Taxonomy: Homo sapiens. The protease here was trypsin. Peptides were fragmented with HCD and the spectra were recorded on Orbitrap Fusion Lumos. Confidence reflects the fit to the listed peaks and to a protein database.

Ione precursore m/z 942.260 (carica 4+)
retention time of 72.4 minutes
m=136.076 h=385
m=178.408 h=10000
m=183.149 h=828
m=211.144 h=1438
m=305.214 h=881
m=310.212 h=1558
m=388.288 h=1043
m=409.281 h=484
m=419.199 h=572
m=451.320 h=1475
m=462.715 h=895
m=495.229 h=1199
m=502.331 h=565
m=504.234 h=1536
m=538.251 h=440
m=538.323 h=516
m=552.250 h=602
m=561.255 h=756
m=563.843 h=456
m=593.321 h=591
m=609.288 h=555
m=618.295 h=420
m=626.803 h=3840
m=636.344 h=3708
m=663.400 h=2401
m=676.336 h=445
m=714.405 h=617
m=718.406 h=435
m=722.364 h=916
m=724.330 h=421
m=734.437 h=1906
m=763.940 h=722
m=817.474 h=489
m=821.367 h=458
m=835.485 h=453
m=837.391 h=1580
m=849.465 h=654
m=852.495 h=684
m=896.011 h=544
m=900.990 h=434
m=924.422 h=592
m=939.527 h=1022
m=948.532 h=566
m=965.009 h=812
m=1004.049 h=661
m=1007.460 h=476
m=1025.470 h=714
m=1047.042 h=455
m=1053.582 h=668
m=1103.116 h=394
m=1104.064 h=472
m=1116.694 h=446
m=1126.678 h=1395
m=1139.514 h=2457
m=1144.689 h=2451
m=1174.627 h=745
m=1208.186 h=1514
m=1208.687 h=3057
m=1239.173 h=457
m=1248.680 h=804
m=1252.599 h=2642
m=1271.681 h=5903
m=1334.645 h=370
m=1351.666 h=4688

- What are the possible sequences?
  1) [+304.2071]-NSSEDSTNLVPLVVESSK[+304.2071]PPEVDAPDK[+304.2071]	0.99

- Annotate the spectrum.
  {"int PL-CO": 183.15, "int PL": 211.14, "intact tag": 305.21, "int LVP": 310.21, "int VPLV": 409.28, "y1": 451.32, "int PPEVD": 538.25, "int PLVVE": 538.32, "b3": 593.32, "int PPEVDA": 609.29, "y9 2+": 636.34, "y3": 663.40, "b4": 722.36, "y4": 734.44, "b5": 837.39, "y5": 849.47, "y10 2+": 852.50, "y11 2+": 896.01, "b6": 924.42, "y12 2+": 939.53, "y6": 948.53, "y13 2+": 1004.05, "b7-H2O": 1007.46, "b7": 1025.47, "y14 2+": 1053.58, "y15 2+": 1103.12, "b8": 1139.51, "y8": 1174.63, "y17 2+": 1208.19, "y17 2+ 13C": 1208.69, "b18-H2O 2+": 1239.17, "b9": 1252.60, "y9": 1271.68, "b10-NH3": 1334.65, "b10": 1351.67}

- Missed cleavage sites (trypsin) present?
  No missed sites.

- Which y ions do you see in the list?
  y1, y3, y4, y5, y6, y8, y9, y10, y11, y12, y13, y14, y15 and y17.

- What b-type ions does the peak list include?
  b3, b4, b5, b6, b7, b8, b9 and b10.